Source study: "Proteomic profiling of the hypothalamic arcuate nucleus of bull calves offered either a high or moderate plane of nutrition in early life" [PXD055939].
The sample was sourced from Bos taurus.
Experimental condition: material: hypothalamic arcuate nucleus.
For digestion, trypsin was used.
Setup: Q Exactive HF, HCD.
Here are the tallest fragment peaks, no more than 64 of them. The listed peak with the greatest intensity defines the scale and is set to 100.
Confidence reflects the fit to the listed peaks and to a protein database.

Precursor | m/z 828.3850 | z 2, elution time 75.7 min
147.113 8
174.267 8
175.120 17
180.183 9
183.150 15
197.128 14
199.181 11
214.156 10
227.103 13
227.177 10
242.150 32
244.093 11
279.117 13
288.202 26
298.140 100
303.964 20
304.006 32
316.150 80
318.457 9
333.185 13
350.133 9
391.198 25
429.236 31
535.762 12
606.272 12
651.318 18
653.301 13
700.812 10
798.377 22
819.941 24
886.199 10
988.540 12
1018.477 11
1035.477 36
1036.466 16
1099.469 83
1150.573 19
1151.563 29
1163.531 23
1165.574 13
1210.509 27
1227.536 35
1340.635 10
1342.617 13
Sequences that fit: {"DSLLQDGEFTM(ox)DLR": 0.99}
Mods: oxidation on M11
Chemical formula: C69H110N18O27S
Share of listed intensity explained: 60%
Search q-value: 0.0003
Measured neutral mass: 1654.755 Da
Marked peaks:
mz,ion
175.120,y1+
199.181,int LL-CO
214.156,int LQ-CO
227.177,int LL
242.150,int LQ
244.093,int QD
288.202,y2+
298.140,b3-H2O+
316.150,b3+
429.236,b4+
651.318,y5+
798.377,y6+
1035.477,y9-CH4SO+
1099.469,y9+
1163.531,y10-CH4SO+
1210.509,y10-NH3+
1227.536,y10+
1340.635,y11+